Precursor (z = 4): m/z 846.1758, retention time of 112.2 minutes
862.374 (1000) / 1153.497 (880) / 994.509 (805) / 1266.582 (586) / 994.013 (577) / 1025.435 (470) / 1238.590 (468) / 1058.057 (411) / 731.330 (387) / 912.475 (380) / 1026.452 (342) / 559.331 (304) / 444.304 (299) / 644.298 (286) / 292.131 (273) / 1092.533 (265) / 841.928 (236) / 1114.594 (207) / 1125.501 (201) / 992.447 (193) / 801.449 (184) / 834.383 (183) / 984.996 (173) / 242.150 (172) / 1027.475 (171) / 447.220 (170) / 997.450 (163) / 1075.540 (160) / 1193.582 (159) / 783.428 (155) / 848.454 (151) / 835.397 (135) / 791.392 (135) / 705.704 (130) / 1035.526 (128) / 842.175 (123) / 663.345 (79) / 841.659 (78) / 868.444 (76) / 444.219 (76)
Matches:
* SRAEAESMYQIKYEELQSLAGKHGDDLRR as its M+1 isotope - strong
Molecular formula: C143H230N44O49S; Cleavages seen: 13 of 28; From protein: Keratin, type II cytoskeletal 8 (KRT8, P05787); Position in protein: 274-302; Stretches of unproven order: S1-E4, A5-E6, L16-K22, H23-D25, L27-R29
Assignments:
internal-QI	242.150
internal-YQ	292.131
b4	444.219
y3	444.304
y4	559.331
b6	644.298
y18+++	705.704
b7	731.330
y14++	783.428
a8	834.383
precursor-NH3++++	841.659
b8	862.374
y7	868.444
y16++	912.475
y17-H2O++	984.996
y17++	994.013
y17++ iso1	994.509
b9	1025.435
y18++	1058.057
y19++	1114.594
a10	1125.501
b10	1153.497
a11	1238.590
b11	1266.582

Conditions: The sample was obtained from Homo sapiens. Sample details: material: colon mucosa biopsy; clinical group: rheumatoid arthritis, gastrointestinal healthy; method: label-free LC-MS/MS, Q Exactive Plus, positive DDA. Cleaved with trypsin. Fragmentation used: HCD.